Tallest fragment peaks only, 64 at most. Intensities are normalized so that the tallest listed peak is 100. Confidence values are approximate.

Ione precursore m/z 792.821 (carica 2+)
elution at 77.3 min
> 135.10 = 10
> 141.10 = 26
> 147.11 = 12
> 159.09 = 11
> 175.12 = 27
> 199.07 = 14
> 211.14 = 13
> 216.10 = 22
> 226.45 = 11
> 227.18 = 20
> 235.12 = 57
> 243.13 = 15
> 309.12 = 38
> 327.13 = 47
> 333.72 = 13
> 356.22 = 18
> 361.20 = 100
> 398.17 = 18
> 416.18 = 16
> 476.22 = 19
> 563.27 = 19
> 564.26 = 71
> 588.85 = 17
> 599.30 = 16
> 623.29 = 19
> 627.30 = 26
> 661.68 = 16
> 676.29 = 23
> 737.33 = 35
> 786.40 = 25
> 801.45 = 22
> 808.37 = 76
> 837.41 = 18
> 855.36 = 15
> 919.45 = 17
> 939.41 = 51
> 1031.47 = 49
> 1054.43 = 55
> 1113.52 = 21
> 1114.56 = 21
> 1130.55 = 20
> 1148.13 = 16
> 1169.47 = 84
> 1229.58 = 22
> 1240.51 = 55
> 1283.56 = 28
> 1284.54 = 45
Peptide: ESQADDMANFDWR (prob. 99%)
Modified residues: none
Formula: C66H93N19O25S
Intensity explained: 47%
Cleavages seen: 10 of 12
Neutral mass: 1583.627 Da
Annotated peaks:
159.09: imm W
175.12: y1
199.07: b2-H2O
216.10: int SQ
327.13: b3-H2O
361.20: y2
398.17: b4-H2O
416.18: b4
476.22: y3
623.29: y4
737.33: y5
808.37: y6
939.41: y7
1054.43: y8
1169.47: y9
1240.51: y10

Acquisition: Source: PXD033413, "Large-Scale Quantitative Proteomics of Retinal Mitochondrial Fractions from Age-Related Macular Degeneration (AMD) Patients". Material from Homo sapiens was analysed. Sample details: material: retinal pigment epithelium, organelle-enriched fraction; clinical group: early AMD (Minnesota Grading System stage 2). Proteins were proteolysed with trypsin. Instrument used: Orbitrap Fusion Lumos.